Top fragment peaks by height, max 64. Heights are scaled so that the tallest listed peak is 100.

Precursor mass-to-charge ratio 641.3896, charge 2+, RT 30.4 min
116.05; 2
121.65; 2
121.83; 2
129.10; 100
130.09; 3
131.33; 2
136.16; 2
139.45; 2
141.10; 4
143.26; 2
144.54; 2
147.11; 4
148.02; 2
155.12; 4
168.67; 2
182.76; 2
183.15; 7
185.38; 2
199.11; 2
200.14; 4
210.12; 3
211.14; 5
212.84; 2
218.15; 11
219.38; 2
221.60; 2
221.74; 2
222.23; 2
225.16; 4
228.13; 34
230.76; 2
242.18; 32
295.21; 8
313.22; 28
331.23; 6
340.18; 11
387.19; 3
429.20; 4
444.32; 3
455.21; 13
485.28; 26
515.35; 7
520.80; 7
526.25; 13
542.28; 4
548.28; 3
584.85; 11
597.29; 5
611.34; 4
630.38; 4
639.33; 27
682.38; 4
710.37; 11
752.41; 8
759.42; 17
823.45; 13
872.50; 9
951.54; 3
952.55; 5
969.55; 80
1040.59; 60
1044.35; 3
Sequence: IKAPIEDALIAK
Match probability: 99%
Modified residues: none | Calculated monoisotopic mass: 1280.7704 Da | Error: -4.5 ppm | Intensity explained: 77% | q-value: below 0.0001 | Source protein: SnoaL-like domain-containing protein (Fjoh_1338, A5FK93) | Taxon: Flavobacterium johnsoniae | Measured neutral mass: 1280.765 Da
Identified fragments:
147.11 y1
218.15 y2
331.23 y3
444.32 y4
515.35 y5
630.38 y6
759.42 y7
872.50 y8
969.55 y9
485.28 y9++
1040.59 y10
520.80 y10++
584.85 y11++
242.18 b2
313.22 b3
951.54 b9
129.10 y1-H2O
130.09 y1-NH3
200.14 y2-H2O
225.16 b2-NH3
295.21 b3-H2O
183.15 int(PI-CO)
211.14 int(PI)
340.18 int(PIE)
429.20 int(IEDA)
455.21 int(PIED)
526.25 int(PIEDA)
639.33 int(PIEDAL)

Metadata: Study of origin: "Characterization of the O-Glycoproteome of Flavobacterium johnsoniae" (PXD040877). The sample is from Flavobacterium johnsoniae UW101. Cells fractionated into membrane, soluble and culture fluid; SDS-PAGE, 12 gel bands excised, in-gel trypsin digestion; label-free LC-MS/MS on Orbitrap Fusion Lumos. The proteins underwent trypsin digestion. Source instrument: Orbitrap Fusion Lumos.